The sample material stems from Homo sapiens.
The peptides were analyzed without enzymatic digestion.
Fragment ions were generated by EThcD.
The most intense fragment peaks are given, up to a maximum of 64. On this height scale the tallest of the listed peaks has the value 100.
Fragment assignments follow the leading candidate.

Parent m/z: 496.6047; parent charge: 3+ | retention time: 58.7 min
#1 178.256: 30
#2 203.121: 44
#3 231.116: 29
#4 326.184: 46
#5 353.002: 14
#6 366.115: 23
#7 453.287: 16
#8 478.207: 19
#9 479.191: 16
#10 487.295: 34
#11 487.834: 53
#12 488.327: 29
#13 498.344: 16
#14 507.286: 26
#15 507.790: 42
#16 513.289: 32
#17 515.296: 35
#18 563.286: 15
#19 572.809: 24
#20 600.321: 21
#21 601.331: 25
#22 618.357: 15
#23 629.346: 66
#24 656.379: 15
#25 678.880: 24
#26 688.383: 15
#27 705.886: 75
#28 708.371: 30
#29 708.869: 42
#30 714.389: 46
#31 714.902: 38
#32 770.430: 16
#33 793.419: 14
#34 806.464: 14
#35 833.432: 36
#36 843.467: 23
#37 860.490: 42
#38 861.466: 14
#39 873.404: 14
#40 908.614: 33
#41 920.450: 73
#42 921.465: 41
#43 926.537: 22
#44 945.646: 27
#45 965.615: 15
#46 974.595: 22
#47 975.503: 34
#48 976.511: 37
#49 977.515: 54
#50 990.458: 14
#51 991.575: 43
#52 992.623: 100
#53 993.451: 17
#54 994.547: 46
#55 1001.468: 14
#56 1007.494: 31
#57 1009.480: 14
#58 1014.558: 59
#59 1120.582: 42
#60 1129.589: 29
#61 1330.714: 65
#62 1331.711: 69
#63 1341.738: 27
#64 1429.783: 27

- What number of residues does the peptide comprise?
  The peptide is 13 residues long.

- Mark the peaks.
  y4 at 498.344, y9^2 at 515.296, y10^2 at 572.809, y11^2 at 629.346, y12^2 at 678.880, z6 at 656.379, z7 at 770.430, z8 at 926.537, z9^2 at 507.286, b2 at 231.116, b9 at 990.458, c5 at 563.286, c7 at 833.432, c8 at 920.450, c9 at 1007.494, c10 at 1120.582, c12 at 1330.714, b3-18 at 326.184, a2 at 203.121, c12 iso1 at 1331.711

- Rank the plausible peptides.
  MVIDSRNSSILPR
Match probability: 99%
Close rivals: none close

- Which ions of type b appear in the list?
  b2 and b9.

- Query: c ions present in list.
  c5, c7, c8, c9, c10 and c12.

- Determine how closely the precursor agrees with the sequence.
  The deviation from the calculated m/z of 496.6048 is -0.2 ppm.

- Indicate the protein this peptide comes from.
  Sorting and assembly machinery component 50 homolog (SAMM50, Q9Y512), residues 262 to 274.